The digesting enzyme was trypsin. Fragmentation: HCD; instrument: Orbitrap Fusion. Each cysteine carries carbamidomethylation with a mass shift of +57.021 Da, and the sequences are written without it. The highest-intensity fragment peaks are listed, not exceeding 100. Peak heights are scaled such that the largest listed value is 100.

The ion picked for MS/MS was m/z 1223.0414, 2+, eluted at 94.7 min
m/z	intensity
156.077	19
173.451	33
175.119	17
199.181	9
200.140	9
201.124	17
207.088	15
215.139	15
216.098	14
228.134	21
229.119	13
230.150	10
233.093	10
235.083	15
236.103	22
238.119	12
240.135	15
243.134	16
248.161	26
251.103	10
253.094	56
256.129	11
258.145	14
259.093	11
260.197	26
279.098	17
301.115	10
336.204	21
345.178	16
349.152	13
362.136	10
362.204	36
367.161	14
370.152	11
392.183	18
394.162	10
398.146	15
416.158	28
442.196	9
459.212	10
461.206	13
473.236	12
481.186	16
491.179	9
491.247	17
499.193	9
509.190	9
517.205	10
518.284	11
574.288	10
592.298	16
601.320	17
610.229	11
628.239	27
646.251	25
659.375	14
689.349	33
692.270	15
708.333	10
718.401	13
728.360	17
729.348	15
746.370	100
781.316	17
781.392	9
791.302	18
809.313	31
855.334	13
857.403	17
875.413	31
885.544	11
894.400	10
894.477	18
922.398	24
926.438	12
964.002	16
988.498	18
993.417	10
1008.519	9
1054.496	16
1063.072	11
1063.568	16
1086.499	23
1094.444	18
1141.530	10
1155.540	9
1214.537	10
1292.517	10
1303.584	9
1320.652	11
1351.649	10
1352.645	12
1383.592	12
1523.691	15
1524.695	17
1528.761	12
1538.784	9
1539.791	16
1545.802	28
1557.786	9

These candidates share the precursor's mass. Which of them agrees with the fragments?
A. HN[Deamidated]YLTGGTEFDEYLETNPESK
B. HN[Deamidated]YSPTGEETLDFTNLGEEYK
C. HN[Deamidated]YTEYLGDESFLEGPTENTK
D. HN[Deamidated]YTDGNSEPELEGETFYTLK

The answer is HN[Deamidated]YTEYLGDESFLEGPTENTK, option C. Count the b and y ions that match: 4 for A, 2 for B, 17 for C and 4 for D.

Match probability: 98%
Fragment matches: 215.139 -> LE-28 internal; 216.098 -> NT internal; 230.150 -> y2-18; 235.083 -> b2-18; 238.119 -> GPT-18 internal; 243.134 -> LE internal; 248.161 -> y2; 251.103 -> N[Deamidated]Y-28 internal; 253.094 -> b2; 256.129 -> GPT internal; 279.098 -> N[Deamidated]Y internal; 345.178 -> y3-17; 362.204 -> y3; 394.162 -> YTE internal; 398.146 -> b3-18; 416.158 -> b3; 442.196 -> PTEN internal; 473.236 -> y4-18; 491.247 -> y4; 499.193 -> b4-18; 509.190 -> N[Deamidated]YTE internal; 517.205 -> b4; 574.288 -> y5-18; 592.298 -> y5; 628.239 -> b5-18; 646.251 -> b5; 689.349 -> y6; 728.360 -> y7-18; 729.348 -> y7-17; 746.370 -> y7; 781.316 -> a6; 791.302 -> b6-18; 809.313 -> b6; 857.403 -> y8-18; 875.413 -> y8; 894.400 -> a7; 922.398 -> b7; 988.498 -> y9; 1094.444 -> b9; 1214.537 -> precursor-17(2+); 1292.517 -> b11-18; 1351.649 -> y12; 1352.645 -> y12+i; 1523.691 -> y14; 1524.695 -> y14+i